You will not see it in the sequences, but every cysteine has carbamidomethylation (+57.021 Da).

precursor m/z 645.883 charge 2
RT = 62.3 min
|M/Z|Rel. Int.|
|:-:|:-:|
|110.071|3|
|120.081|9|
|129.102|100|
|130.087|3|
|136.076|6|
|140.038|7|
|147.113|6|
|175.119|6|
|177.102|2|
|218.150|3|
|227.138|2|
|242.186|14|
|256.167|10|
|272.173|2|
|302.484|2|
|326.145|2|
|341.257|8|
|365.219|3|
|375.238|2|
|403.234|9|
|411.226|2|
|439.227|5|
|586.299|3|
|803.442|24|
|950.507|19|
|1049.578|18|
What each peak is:
147.11	y1 +K
218.15	y2 +A
365.22	y3 +F
803.44	y7
950.51	y8 +F
1049.58	y9 +V
242.19	b2 +IK
341.26	b3 +V
129.10	y1-H2O
130.09	y1-NH3
326.15	internal PNN
375.24	internal KVF
439.23	internal PNNL
586.30	internal PNNLF
120.08	imm F
First choice: IKVFPNNLFAK
Certainty: 99%
Elemental formula: C63H99N15O14
Theoretical neutral mass: 1289.7496 Da
Bond coverage: 6 of 10
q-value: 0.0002
Protein match: LemA family protein (F6W70_05135, A0A4Y4B5M3)
Precursor neutral mass: 1289.751 Da
Residues whose order the peaks leave open: I1-K2, P5-L8

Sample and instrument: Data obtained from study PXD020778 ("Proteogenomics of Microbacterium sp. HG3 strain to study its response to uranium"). This sample is of Microbacterium sp. origin. Experimental condition: strain: HG3. Enzyme: trypsin. The instrument in this experiment was Q Exactive HF.